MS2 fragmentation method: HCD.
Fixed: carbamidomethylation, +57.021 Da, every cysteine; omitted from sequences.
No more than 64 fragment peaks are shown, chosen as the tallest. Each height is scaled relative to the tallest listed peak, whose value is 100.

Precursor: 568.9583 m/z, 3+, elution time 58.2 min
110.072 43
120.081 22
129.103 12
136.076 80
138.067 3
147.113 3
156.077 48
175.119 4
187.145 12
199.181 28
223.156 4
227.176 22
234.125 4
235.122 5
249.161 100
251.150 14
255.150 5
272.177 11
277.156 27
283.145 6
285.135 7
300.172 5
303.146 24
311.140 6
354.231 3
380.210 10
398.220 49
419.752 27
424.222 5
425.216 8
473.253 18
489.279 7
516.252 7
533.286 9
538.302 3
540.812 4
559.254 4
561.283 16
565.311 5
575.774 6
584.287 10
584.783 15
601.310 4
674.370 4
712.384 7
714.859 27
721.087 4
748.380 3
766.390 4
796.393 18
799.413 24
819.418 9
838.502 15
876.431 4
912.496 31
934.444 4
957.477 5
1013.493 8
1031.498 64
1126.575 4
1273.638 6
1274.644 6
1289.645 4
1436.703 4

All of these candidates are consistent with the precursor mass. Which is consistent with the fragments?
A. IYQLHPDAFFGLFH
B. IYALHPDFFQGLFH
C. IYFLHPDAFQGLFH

C: IYFLHPDAFQGLFH. Matched fragment ions of the b and y series: 7 for A, 10 for B and 16 for C.

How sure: confident
Fragment annotation:
* 110.072 = immonium H
* 120.081 = immonium F
* 136.076 = immonium Y
* 138.067 = y1-H2O
* 156.077 = y1
* 223.156 = internal-LH-CO
* 235.122 = internal-HP
* 249.161 = a2
* 251.150 = internal-LH
* 277.156 = b2
* 283.145 = internal-YF-CO
* 285.135 = y2-H2O
* 303.146 = y2
* 311.140 = internal-YF
* 398.220 = y3-H2O
* 424.222 = b3
* 473.253 = y4
* 516.252 = y9++
* 559.254 = internal-PDAFQ
* 561.283 = internal-YFLH
* 575.774 = y10-H2O++
* 584.287 = y5-NH3
* 584.783 = y10++
* 601.310 = y5
* 674.370 = b5
* 714.859 = y12++
* 748.380 = y6
* 766.390 = b13-H2O++
* 796.393 = y13++
* 819.418 = y7
* 934.444 = y8
* 1013.493 = y9-H2O
* 1031.498 = y9
* 1289.645 = b11